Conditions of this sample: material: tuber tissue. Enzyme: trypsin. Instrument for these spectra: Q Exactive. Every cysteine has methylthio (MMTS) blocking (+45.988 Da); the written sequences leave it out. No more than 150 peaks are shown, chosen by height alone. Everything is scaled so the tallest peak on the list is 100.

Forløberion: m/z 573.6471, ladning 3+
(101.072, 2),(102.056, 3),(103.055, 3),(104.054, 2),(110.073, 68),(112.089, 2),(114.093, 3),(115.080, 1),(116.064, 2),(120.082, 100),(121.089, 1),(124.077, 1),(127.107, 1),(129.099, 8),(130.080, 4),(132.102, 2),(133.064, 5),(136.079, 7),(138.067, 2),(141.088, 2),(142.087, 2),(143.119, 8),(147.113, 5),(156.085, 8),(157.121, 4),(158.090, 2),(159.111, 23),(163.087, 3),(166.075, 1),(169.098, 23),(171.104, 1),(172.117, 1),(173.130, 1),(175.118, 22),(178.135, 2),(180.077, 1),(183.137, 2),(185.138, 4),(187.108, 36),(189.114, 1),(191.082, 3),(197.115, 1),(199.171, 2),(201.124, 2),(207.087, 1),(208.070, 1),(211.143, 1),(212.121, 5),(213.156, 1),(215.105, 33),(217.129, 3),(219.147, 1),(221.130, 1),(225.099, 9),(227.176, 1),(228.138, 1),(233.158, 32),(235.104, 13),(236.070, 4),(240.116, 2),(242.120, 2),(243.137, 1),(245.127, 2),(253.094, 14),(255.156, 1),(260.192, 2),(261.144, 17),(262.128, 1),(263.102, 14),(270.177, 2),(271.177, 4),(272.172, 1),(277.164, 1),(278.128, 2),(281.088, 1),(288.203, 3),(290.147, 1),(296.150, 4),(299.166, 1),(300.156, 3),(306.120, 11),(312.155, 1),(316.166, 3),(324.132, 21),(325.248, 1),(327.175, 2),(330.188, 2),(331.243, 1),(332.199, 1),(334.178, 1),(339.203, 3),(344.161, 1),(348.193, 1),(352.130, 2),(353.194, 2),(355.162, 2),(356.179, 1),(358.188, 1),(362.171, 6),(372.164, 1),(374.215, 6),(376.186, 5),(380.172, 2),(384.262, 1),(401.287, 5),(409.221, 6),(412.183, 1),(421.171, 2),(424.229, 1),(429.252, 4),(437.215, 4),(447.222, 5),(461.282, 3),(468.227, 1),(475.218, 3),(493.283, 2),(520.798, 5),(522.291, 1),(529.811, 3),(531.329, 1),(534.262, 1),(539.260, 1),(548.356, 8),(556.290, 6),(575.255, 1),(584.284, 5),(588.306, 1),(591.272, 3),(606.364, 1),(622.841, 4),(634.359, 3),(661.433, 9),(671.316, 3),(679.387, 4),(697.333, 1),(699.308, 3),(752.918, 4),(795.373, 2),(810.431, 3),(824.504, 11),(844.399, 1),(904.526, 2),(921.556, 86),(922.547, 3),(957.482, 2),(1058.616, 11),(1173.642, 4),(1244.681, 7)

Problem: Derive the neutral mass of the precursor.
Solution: 1717.919 Da, the result of (m/z minus 1.00728) times 3.

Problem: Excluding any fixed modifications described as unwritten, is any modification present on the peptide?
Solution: No modifications to list.

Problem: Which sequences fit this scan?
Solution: VDFIADHPYLFLIR (99%)

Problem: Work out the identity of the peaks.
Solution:
* 110.07 = imm H
* 120.08 = imm F
* 175.12 = y(1)
* 187.11 = a(2)
* 215.11 = b(2)
* 225.10 = int DH-CO
* 227.18 = int LI
* 253.09 = int DH
* 263.10 = int DF
* 271.18 = y(2)-NH3
* 288.20 = y(2)
* 300.16 = int IAD
* 324.13 = int ADH
* 332.20 = int FIA
* 334.18 = a(3)
* 344.16 = b(3)-H2O
* 362.17 = b(3)
* 376.19 = int DFI
* 384.26 = y(3)-NH3
* 401.29 = y(3)
* 437.22 = int IADH
* 447.22 = int DFIA
* 461.28 = y(7)^2+
* 529.81 = y(8)^2+
* 531.33 = y(4)-NH3
* 548.36 = y(4)
* 622.84 = y(10)^2+
* 634.36 = int PYLFL
* 679.39 = y(11)^2+
* 752.92 = y(12)^2+
* 810.43 = y(13)^2+
* 824.50 = y(6)
* 904.53 = y(7)-NH3
* 921.56 = y(7)
* 1058.62 = y(8)
* 1173.64 = y(9)
* 1244.68 = y(10)